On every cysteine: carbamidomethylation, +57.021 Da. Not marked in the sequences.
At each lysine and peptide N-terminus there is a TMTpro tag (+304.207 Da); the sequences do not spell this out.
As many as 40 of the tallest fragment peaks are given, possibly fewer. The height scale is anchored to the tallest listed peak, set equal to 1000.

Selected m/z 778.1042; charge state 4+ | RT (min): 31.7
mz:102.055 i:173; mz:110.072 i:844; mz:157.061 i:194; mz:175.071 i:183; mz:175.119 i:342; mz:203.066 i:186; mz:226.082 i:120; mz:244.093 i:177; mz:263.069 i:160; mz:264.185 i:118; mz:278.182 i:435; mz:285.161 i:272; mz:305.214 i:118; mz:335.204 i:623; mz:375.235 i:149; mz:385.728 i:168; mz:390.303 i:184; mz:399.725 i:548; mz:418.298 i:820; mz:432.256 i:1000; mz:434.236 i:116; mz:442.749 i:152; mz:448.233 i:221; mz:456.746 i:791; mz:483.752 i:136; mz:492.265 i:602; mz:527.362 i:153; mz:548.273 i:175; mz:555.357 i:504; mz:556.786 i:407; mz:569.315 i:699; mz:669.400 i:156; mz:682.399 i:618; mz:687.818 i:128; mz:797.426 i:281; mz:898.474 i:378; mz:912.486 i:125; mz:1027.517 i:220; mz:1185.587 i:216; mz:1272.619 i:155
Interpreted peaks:
  175.12 y1 +R
  375.24 y3 +SL
  432.26 y4 +G
  569.32 y5 +H
  285.16 y5++
  682.40 y6 +L
  797.43 y7 +D
  898.47 y8 +T
  1027.52 y9 +E
  1185.59 y11 +GT
  1272.62 y12 +S
  418.30 b1 +L
  555.36 b2 +H
  278.18 b2++
  669.40 b3 +N
  335.20 b3++
  399.73 b4++ +E
  912.49 b5 +N
  456.75 b5++
  492.27 b6++ +A
  556.79 b7++ +E
  687.82 b9++ +M(ox)D
  448.23 b5-NH3++
  483.75 b6-NH3++
  548.27 b7-NH3++
  390.30 a1
  527.36 a2
  157.06 internal-SS-H2O
  175.07 internal-SS
  203.07 internal-DS
  226.08 internal-NE-H2O
  244.09 internal-NE
  263.07 internal-M(ox)D
  102.06 Imm-E
  110.07 Imm-H
  305.21 cleaved tag
Best candidate: LHNENAEM(ox)DSDSSSSGTETDLHGSLR
Conf.: 99%
Modifications: oxidation on M8 | Precursor error: +0.5 ppm | Share of listed intensity explained: 96% | Protein: Ubiquitin-conjugating enzyme E2 Z (UBE2Z, Q9H832) | Measured neutral mass: 3108.388 Da

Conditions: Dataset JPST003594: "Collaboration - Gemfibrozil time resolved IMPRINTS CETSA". The material is from Homo sapiens. Time-resolved IMPRINTS-CETSA (thermal shift proteomics) study of PC3 prostate cancer cells treated with 1 mM gemfibrozil, to find proteins whose thermal stability changes over time after treatment. DMSO control and four treatment times (30 min, 2 h, 6 h, 12 h) in three biological replicates were TMT16-multiplexed per heating temperature and fractionated before LC-MS. Recorded for this sample: strain: PC3; fraction: 18. Digestion enzyme: trypsin. The mass spectrometer used was Q Exactive, with HCD as the fragmentation method.